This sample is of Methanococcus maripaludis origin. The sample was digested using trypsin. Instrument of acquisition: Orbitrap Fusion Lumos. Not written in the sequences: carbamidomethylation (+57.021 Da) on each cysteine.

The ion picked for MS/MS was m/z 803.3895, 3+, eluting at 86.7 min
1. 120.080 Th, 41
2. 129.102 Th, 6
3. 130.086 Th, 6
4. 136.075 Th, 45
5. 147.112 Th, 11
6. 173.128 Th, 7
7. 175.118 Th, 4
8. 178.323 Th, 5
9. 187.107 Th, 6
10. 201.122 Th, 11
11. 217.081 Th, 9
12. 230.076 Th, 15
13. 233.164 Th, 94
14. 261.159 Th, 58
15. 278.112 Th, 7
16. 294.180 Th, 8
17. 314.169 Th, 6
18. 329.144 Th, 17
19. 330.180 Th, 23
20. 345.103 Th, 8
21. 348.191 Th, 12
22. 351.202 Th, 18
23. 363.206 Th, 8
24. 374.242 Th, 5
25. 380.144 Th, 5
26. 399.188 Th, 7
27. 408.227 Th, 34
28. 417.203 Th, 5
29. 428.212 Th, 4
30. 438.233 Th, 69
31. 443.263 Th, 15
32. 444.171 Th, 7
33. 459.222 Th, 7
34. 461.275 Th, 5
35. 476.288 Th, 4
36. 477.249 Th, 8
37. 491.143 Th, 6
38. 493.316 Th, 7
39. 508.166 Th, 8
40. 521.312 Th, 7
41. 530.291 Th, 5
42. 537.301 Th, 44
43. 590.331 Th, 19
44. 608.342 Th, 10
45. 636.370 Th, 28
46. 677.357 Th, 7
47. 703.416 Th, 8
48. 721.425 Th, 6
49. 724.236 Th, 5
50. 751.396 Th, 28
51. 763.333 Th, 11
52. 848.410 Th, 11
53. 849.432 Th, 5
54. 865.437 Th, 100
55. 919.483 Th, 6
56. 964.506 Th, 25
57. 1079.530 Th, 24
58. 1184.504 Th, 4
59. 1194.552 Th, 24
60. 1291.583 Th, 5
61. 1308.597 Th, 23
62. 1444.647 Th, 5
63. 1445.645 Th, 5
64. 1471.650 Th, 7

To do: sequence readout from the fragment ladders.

Converting the precursor at m/z 803.3895 (3+) to neutral mass gives 2407.147 Da.

y series, reading in from the C-terminus, initial value water plus a proton (19.018):
y1 147.112: +128.094 = K
y2 294.180: +147.068 = F
y3 351.202: +57.022 = G
y4 438.233: +87.031 = S
y5 537.301: +99.068 = V
y6 636.370: +99.069 = V
y7 751.396: +115.026 = D
y8 865.437: +114.041 = N
y9 964.506: +99.069 = V
y10 1079.530: +115.024 = D
y11 1194.552: +115.022 = D
y12 1308.597: +114.045 = N
Subtract the last y ion from the whole peptide (MH+): 1099.56 = an unread stretch

We read the b series from the N-terminus, starting from a proton (1.007):
b2 261.159: +260.152 = a gap (could be F + L/I, in either order)
b3 408.227: +147.068 = F
b4 521.312: +113.085 = L/I
b5 608.342: +87.030 = S
b6 721.425: +113.083 = L/I
b? 1444.647: +723.222 = an unread stretch

From b 721.425, y 1308.597 and the neutral mass: 379.14 = an unread stretch

Sequence with mass gaps: [260.152 Da]FLSL[379.14 Da]NDDVNDVVSGFK. Each L may be isoleucine.

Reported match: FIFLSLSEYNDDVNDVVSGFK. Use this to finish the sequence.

- FI: calculated 260.152, observed 260.152
- SEY: calculated 379.138, observed 379.14
Calculated mass 2407.158 Da; observed 2407.147 Da.

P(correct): 0.99
Identified fragments: imm(F) (120.080), y1-H2O (129.102), y1-NH3 (130.086), imm(Y) (136.075), y1 (147.112), internal LS-CO (173.128), internal VS (187.107), internal LS (201.122), internal SE (217.081), internal ND (230.076), a2 (233.164), b2 (261.159), internal YN (278.112), y2 (294.180), internal DVV (314.169), internal DVN (329.144), internal FLS-H2O (330.180), internal NDD (345.103), internal FLS (348.191), y3 (351.202), internal IFL (374.242), internal SEY (380.144), b3 (408.227), internal VNDV (428.212), y4 (438.233), internal NDDV (444.171), internal IFLS (461.275), a4 (493.316), internal YNDD (508.166), b4 (521.312), y5 (537.301), b5-H2O (590.331), b5 (608.342), y6 (636.370), b6-H2O (703.416), b6 (721.425), y7 (751.396), y8-NH3 (848.410), y8 (865.437), b8-H2O (919.483), y9 (964.506), y10 (1079.530), y11 (1194.552), y12-NH3 (1291.583), y12 (1308.597), b12 (1444.647), b12 M+1 (1445.645)